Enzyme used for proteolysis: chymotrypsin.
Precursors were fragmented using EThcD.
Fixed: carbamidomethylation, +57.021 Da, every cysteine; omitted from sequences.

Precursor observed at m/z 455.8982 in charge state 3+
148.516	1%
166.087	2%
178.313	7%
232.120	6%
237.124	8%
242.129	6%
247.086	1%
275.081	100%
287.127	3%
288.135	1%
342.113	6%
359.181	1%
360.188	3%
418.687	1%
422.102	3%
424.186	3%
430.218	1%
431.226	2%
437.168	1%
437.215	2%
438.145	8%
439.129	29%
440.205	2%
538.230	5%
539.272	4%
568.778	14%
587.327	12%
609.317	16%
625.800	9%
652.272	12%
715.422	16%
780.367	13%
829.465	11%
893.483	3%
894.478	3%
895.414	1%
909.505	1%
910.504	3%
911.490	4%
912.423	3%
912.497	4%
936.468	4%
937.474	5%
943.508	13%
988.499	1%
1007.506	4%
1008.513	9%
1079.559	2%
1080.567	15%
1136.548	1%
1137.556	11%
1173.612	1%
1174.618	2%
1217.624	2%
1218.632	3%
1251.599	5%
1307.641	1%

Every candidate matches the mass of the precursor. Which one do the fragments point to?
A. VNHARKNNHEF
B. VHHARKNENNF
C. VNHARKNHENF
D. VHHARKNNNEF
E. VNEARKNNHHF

E, which is VNEARKNNHHF. A count of matched b, y, c and z ions gives 6 for A, 4 for B, 6 for C, 4 for D and 21 for E.

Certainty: almost certain, 99%
Fragment annotation: 166.087: y1, 440.205: y3, 287.127: z2, 424.186: z3, 538.230: z4, 652.272: z5, 780.367: z6, 936.468: z7, 1007.506: z8, 1136.548: z9, 568.778: z9^2, 625.800: z10^2, 360.188: c3, 431.226: c4, 587.327: c5, 715.422: c6, 829.465: c7, 943.508: c8, 1080.567: c9, 1217.624: c10, 609.317: c10^2, 288.135: z2+1, 937.474: z7+1, 1008.513: z8+1, 1137.556: z9+1, 1251.599: z10+1, 359.181: c3-1, 430.218: c4-1, 1079.559: c9-1